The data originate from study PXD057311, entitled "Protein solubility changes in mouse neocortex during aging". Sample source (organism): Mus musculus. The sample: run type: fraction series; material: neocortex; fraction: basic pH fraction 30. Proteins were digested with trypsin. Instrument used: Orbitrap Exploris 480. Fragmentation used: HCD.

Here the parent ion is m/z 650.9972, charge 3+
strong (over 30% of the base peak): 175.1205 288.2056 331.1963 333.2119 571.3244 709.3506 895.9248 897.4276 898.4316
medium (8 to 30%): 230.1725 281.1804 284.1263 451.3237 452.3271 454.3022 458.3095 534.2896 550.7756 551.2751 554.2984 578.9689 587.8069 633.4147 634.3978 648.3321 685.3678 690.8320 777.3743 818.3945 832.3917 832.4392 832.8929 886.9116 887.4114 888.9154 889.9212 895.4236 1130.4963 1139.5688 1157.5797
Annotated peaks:
288.2056	y2
175.1205	y1
709.3506	y13(2+)
571.3244	y5
587.8069	y10(2+)
832.8929	b14(2+) isotope
832.3917	b14(2+)
832.4392	y7
534.2896	b3
690.8320	b11(2+)
1157.5797	y10-NH3
551.2751	b9-H2O(2+)
554.2984	y5-NH3
648.3321	b5
777.3743	b6
685.3678	y6
284.1263	int PGE
Best hit: (+304.21)-GGDGGEGERFNPGELR
Match probability: 0.99
Alternative assignments: nothing close
Formula: C75[13C]7H128N24[15N]2O29 | Theoretical neutral mass: 1949.9516 Da | Bond coverage: 8 of 15 | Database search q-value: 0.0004 | Precursor neutral mass: 1949.970 Da